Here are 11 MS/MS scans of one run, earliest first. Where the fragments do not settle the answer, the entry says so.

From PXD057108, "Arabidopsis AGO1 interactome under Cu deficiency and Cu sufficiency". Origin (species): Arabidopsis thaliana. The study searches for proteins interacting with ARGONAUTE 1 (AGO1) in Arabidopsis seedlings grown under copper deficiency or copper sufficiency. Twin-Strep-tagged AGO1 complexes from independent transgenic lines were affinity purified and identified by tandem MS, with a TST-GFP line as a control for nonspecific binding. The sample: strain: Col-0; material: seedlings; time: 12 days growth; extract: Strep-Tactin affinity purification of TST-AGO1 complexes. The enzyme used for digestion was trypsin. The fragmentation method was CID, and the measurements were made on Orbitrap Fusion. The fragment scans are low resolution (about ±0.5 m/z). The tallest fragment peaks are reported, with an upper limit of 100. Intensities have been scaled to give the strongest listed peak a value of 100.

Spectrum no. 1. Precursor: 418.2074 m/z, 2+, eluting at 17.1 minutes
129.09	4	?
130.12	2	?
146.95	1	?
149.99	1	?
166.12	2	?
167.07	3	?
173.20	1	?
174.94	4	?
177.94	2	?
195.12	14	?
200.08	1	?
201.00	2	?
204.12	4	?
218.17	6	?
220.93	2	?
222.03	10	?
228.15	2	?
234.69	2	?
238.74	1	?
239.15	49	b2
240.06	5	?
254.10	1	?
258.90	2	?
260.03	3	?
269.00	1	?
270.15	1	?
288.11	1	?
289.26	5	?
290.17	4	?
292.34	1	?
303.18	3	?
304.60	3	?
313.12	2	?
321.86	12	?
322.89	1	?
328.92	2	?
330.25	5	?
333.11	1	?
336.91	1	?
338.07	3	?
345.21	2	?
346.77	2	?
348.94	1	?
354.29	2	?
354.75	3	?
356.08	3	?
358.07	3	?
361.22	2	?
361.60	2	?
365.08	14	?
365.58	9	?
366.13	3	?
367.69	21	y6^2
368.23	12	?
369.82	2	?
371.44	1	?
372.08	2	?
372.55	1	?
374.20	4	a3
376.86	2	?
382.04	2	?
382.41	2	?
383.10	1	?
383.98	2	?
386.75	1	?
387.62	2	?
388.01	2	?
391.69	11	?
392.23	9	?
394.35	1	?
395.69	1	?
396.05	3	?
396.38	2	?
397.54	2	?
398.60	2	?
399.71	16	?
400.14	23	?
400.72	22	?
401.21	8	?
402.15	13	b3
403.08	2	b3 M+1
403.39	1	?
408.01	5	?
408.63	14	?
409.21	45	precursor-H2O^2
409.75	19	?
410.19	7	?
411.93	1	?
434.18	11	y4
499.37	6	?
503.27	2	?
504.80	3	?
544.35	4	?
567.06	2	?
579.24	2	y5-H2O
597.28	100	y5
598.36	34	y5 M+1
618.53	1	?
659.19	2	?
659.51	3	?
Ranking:
- THYTASR, 0.80

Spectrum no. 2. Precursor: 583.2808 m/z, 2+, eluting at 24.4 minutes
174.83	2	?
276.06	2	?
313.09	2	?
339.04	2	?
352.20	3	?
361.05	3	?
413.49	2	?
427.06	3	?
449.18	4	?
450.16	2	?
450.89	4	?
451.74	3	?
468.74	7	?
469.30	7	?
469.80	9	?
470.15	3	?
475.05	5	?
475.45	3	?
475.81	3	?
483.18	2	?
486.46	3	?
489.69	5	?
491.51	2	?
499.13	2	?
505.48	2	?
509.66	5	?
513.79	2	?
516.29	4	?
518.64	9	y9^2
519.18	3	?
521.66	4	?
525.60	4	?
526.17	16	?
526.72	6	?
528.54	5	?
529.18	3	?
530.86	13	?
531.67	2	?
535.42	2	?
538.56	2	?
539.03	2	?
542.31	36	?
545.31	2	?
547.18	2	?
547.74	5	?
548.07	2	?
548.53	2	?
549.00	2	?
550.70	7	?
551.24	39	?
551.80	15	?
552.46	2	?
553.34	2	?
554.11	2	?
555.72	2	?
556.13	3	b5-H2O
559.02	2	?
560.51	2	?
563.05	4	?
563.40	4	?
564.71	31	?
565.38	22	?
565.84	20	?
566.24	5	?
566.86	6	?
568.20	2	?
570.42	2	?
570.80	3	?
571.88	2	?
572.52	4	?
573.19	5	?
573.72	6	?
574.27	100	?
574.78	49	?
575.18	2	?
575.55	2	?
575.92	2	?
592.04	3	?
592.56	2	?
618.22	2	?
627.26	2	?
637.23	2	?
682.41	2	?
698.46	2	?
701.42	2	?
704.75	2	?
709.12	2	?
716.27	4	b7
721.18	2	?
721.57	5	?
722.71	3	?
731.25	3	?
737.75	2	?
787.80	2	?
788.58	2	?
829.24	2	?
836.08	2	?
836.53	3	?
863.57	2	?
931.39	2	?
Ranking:
- ESLDEAAM(ox)KR, 0.85
Monoisotopic mass: 1164.5445 Da
Precursor error: +2.2 ppm
Cleavages seen: 2 of 9

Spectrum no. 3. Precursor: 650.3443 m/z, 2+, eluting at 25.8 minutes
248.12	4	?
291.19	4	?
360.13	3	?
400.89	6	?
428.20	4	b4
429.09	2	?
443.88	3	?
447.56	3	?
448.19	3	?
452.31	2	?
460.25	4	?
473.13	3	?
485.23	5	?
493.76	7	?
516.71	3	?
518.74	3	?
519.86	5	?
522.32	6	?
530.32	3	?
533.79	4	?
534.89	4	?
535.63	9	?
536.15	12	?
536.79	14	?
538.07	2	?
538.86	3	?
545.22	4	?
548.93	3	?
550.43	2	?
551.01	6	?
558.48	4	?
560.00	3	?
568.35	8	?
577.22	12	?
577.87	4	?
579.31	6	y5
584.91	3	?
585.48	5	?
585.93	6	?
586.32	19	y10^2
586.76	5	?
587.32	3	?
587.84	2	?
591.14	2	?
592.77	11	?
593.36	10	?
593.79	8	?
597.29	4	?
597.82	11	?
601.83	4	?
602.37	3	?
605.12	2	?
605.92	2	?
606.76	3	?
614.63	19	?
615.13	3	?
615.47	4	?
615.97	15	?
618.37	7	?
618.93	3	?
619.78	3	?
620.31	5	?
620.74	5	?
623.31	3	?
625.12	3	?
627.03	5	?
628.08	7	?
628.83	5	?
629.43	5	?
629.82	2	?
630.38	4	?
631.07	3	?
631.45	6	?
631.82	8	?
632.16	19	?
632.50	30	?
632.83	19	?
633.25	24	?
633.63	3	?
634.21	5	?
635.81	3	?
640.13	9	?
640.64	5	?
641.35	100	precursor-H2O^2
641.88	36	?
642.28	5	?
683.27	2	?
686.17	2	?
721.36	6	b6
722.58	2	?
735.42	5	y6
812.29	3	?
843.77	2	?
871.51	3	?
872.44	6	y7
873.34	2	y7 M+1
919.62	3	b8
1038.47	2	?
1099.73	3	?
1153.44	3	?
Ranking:
- EALNHRPTFSK, 0.95
Monoisotopic mass: 1298.6731 Da
Precursor error: +0.7 ppm
Cleavages seen: 5 of 10

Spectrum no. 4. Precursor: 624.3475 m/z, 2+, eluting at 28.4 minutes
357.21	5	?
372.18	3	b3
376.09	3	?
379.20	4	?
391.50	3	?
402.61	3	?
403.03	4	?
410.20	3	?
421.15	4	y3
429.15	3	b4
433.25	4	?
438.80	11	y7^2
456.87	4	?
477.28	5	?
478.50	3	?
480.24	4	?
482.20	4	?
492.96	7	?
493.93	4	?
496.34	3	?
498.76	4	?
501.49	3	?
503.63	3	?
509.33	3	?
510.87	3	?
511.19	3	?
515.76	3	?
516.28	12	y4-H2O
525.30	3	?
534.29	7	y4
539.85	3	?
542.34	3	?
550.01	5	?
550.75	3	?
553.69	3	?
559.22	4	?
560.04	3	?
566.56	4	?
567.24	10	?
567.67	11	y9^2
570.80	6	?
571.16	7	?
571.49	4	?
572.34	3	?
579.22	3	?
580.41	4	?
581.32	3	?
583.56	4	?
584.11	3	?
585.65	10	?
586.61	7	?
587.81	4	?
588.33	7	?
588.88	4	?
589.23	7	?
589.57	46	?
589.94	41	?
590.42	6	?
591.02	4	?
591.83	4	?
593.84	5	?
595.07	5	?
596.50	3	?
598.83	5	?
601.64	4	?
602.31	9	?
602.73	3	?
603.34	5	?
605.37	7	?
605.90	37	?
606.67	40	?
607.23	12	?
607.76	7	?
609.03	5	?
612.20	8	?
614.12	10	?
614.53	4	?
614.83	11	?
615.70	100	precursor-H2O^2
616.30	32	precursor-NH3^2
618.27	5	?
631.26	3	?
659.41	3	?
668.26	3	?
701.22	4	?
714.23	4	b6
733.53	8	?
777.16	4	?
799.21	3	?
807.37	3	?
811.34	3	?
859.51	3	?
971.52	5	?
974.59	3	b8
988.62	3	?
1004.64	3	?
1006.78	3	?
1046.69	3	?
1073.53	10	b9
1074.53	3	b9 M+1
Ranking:
- NKEGRELFVR, 0.90
Monoisotopic mass: 1246.6782 Da
Precursor error: +1.8 ppm
Cleavages seen: 7 of 9
Taxon: Arabidopsis thaliana

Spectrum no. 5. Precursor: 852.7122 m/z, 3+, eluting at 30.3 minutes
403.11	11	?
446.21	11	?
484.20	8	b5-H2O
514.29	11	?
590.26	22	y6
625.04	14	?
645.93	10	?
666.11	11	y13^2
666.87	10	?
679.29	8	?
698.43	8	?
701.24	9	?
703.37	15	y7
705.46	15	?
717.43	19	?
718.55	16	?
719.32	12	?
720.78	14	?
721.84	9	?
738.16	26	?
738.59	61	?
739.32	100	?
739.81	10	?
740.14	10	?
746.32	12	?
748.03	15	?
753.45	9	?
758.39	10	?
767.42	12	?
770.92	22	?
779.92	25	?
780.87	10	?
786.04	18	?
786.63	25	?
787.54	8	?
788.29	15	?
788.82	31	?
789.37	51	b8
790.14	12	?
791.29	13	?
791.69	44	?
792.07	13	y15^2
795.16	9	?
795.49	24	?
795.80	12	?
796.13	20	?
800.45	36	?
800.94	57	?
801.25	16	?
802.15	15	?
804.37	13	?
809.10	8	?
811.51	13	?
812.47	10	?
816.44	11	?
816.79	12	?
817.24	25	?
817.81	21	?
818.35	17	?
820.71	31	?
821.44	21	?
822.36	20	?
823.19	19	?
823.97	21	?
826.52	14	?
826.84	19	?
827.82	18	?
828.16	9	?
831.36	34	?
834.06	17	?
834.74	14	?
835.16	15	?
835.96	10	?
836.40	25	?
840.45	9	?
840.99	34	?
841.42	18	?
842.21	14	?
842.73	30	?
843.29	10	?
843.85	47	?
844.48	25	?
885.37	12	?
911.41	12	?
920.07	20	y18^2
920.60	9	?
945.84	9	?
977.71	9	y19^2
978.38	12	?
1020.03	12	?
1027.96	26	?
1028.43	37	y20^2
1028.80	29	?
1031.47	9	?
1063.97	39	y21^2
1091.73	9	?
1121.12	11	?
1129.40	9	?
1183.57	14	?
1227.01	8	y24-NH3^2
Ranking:
- SPDMATDAANHDRNGNGELGATGER, 0.90
Monoisotopic mass: 2555.1055 Da
Precursor error: +3.6 ppm
Cleavages seen: 9 of 24

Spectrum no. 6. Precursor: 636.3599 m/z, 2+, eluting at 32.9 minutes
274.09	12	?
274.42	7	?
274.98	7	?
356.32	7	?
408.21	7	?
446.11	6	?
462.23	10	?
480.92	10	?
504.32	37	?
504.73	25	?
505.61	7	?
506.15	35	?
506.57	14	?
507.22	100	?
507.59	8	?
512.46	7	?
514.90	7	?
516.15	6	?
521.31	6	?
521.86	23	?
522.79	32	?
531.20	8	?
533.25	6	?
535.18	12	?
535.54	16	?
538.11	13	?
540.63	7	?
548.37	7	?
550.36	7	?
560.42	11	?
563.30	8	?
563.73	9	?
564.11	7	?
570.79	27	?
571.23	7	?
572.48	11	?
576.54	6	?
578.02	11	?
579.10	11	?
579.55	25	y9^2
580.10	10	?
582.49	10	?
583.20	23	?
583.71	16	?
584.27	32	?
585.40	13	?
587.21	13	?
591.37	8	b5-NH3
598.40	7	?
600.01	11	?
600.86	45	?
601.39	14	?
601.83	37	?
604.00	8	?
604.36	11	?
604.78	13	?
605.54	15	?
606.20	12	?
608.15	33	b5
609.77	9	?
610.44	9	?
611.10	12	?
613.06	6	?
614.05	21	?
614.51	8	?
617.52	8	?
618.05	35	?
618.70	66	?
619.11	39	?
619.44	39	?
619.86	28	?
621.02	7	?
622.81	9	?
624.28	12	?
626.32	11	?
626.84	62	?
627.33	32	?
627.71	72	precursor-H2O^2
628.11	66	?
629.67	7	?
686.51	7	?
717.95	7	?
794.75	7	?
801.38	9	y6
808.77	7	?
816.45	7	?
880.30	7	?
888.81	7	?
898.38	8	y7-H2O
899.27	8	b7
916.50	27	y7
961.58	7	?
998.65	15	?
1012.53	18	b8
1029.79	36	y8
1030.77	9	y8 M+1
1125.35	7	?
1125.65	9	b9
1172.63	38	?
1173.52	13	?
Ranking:
- NKLDHYQILK, 0.80

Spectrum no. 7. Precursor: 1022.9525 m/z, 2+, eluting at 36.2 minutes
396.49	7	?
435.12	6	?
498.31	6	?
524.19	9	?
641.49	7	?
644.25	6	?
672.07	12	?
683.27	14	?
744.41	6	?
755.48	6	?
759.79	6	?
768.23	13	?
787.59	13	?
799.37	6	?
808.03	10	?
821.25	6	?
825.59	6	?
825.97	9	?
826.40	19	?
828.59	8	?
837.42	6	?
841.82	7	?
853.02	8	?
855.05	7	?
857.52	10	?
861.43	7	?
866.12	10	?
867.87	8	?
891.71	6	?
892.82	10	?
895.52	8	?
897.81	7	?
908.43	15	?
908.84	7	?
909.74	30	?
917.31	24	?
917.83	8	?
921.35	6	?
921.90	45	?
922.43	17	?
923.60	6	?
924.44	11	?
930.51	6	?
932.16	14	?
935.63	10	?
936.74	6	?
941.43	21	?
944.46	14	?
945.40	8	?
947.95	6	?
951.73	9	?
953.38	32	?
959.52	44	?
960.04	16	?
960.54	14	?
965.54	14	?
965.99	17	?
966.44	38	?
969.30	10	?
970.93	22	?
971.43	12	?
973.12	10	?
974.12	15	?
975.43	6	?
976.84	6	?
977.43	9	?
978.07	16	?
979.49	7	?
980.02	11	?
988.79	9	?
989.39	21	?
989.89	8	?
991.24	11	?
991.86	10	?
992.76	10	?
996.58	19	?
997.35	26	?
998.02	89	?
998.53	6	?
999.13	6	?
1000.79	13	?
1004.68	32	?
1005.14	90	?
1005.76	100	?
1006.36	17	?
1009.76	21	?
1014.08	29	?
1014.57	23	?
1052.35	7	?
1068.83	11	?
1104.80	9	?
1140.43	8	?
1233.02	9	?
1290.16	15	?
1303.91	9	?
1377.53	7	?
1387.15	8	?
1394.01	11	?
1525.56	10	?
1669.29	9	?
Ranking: none found

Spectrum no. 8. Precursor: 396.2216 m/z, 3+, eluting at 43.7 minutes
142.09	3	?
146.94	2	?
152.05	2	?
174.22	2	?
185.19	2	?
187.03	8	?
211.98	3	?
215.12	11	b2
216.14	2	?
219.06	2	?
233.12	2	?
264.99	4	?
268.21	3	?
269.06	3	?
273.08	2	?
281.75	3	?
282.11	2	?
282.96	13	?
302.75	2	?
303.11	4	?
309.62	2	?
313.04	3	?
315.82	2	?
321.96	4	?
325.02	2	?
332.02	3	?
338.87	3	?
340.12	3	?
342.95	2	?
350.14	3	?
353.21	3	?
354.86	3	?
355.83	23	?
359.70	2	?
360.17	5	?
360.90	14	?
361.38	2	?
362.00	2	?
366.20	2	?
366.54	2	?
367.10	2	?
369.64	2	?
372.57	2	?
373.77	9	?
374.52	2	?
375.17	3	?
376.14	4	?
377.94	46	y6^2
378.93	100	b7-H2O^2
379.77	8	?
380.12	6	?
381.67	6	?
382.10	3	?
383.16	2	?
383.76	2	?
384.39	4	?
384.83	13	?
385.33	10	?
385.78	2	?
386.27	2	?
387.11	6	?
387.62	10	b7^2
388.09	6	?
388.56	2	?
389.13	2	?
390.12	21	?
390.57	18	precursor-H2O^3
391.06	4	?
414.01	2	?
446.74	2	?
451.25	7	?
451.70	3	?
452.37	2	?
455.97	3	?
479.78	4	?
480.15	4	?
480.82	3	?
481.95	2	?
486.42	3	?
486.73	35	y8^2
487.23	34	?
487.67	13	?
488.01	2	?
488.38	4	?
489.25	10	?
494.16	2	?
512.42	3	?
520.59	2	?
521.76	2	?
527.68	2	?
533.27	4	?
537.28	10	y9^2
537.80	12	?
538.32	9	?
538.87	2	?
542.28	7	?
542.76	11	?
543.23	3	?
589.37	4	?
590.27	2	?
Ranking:
- LTAFELVHEK, 0.80

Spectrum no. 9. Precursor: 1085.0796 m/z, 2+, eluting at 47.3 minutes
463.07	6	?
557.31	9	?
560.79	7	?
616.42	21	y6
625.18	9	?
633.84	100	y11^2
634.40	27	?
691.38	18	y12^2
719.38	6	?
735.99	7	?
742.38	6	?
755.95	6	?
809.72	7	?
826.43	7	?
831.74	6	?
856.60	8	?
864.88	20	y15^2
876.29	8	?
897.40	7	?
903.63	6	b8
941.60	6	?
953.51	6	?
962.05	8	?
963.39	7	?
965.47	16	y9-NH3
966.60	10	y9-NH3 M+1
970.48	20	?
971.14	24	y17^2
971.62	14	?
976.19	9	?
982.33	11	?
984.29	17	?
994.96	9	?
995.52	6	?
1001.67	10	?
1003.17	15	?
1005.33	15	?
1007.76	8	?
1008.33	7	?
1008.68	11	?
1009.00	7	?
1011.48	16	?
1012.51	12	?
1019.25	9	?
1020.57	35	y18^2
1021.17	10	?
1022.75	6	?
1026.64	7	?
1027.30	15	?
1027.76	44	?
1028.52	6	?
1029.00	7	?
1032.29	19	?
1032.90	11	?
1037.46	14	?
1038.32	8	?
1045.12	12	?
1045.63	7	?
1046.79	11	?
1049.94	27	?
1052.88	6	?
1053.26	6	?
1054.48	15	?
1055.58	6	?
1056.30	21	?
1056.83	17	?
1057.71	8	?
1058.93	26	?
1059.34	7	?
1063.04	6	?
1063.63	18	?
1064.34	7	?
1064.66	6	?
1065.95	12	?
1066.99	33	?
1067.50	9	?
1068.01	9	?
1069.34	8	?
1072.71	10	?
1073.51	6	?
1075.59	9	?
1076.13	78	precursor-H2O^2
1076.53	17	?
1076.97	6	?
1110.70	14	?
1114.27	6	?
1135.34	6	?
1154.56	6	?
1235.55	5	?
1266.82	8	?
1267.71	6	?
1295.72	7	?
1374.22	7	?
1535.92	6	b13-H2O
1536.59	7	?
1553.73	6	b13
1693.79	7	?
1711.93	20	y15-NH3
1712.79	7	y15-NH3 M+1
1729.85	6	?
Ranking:
- EVIVPSYDFHPIRPTTAAR, 0.98
Monoisotopic mass: 2168.1378 Da
Precursor error: +3.1 ppm
Cleavages seen: 6 of 18

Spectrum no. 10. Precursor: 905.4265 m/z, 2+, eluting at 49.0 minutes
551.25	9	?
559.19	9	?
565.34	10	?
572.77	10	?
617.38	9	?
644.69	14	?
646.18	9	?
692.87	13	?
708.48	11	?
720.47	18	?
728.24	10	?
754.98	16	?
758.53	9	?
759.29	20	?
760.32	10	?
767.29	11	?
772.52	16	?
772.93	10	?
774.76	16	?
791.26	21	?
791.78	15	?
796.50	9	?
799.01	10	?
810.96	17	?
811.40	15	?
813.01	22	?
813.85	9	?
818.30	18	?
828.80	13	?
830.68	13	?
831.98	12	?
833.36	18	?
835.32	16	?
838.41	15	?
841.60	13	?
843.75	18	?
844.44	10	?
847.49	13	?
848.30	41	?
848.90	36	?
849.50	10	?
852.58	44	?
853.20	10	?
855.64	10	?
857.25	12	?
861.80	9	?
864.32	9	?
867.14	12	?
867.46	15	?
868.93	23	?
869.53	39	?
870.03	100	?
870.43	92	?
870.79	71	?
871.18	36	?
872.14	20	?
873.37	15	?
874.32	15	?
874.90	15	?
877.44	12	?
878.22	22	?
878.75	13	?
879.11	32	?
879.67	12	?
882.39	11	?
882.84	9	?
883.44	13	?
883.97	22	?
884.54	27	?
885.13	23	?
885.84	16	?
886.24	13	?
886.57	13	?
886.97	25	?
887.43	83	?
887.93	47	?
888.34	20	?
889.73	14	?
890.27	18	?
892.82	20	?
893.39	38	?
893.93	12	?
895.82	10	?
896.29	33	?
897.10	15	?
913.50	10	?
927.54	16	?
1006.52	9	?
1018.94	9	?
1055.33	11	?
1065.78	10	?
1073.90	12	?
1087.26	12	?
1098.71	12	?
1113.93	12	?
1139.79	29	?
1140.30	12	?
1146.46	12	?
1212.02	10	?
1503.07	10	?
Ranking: unassigned

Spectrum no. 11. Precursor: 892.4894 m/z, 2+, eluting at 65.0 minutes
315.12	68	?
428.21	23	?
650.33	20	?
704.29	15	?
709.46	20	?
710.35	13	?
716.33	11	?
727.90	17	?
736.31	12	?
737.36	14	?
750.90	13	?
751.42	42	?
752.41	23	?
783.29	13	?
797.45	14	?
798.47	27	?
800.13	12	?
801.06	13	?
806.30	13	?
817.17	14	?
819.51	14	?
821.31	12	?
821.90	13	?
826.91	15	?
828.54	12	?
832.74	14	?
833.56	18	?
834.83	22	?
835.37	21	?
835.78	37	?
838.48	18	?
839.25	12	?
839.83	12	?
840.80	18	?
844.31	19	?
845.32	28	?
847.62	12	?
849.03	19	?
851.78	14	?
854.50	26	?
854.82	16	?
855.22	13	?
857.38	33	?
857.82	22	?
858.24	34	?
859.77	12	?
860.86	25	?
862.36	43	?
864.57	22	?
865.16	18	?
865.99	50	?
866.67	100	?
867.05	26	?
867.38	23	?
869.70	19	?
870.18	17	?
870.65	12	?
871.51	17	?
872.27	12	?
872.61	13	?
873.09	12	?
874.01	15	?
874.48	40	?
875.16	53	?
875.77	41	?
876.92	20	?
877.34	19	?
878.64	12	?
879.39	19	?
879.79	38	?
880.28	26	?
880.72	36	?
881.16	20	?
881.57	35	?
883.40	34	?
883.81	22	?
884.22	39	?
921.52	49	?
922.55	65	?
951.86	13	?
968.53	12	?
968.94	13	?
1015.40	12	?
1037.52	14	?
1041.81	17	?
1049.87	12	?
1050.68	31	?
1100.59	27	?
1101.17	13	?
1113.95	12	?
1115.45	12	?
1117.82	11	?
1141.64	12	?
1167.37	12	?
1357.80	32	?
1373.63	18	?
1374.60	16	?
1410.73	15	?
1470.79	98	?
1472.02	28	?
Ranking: unidentified